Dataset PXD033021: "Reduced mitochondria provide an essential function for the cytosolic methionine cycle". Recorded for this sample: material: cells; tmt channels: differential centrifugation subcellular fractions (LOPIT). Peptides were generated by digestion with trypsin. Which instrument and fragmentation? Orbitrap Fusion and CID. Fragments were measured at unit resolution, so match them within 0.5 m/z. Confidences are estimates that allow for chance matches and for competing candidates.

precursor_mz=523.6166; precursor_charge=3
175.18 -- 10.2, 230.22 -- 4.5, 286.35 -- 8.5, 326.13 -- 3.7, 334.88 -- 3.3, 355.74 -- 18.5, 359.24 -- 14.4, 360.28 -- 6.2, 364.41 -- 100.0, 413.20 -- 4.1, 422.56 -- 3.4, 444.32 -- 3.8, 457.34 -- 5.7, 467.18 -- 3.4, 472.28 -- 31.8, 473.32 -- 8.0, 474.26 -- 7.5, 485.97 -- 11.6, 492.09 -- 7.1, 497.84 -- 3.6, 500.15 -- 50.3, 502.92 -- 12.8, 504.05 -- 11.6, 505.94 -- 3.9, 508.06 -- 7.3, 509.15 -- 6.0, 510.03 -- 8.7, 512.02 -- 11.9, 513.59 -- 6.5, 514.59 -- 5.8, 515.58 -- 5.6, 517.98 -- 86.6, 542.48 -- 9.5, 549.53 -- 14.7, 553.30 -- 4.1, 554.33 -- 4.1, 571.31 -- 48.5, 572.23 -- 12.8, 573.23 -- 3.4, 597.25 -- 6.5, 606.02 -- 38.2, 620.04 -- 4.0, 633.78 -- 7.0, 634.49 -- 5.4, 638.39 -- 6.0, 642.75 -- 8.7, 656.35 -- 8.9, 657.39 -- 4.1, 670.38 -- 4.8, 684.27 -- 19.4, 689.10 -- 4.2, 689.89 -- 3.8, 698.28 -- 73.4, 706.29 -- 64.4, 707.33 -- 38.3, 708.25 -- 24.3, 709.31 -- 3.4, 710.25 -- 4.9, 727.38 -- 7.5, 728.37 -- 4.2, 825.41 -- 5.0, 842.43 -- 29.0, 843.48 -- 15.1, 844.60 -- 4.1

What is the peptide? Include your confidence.
[TMT6plex]-ELPSADRPNGQR [99%]

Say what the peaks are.
y1 (175.18) | y5++ (286.35) | b1 (359.24) | y6++ (364.41) | a2 (444.32) | b2 (472.28) | b2 iso1 (473.32) | b7++ (500.15) | p-H2O+++ (517.98) | y10++ (549.53) | y5-H2O (553.30) | y5 (571.31) | y5 iso1 (572.23) | y11++ (606.02) | b4-H2O (638.39) | b4 (656.35) | b4 iso1 (657.39) | b11++ (698.28) | y7 or b6 (842.43)